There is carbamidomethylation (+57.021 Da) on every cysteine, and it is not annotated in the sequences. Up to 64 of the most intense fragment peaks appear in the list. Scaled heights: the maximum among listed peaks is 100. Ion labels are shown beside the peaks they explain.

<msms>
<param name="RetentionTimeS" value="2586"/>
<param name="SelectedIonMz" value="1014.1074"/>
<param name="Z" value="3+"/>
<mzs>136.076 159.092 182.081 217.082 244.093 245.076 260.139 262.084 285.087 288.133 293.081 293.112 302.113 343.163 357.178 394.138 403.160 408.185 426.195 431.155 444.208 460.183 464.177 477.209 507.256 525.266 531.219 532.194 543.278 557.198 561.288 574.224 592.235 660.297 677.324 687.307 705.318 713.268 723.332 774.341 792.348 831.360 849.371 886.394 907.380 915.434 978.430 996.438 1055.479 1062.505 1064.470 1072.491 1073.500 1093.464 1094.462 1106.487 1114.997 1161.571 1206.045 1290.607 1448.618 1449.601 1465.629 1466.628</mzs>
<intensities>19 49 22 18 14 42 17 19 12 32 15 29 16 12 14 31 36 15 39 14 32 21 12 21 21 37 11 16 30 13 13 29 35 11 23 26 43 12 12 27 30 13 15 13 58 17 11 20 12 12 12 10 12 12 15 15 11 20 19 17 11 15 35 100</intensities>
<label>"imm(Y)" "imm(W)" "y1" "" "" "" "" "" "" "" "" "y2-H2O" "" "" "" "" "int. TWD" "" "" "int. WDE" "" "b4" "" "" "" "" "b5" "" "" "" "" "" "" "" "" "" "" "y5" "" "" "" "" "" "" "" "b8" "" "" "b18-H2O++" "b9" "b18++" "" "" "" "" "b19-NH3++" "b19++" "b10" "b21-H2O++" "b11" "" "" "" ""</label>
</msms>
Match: AMQEAKQQFVEYDKNSDDTVTWDEY
ID confidence: 0.90
Mods: none; Formula: C132H190N32O49S; Calculated monoisotopic mass: 3039.3080 Da; Mass error: -2.5 ppm; Explained intensity: 24%; Cleavages seen: 10 of 24; Taxon: Homo sapiens; Stretches of unproven order: A1-E4, K6-Q8, Y12-D18, T21-E24

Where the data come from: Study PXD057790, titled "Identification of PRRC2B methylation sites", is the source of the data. Sample origin: Homo sapiens. Sample details: strain: HEK 293T; extract: chymotrypsin digest. Proteins were digested with chymotrypsin. Acquired on Q Exactive with HCD.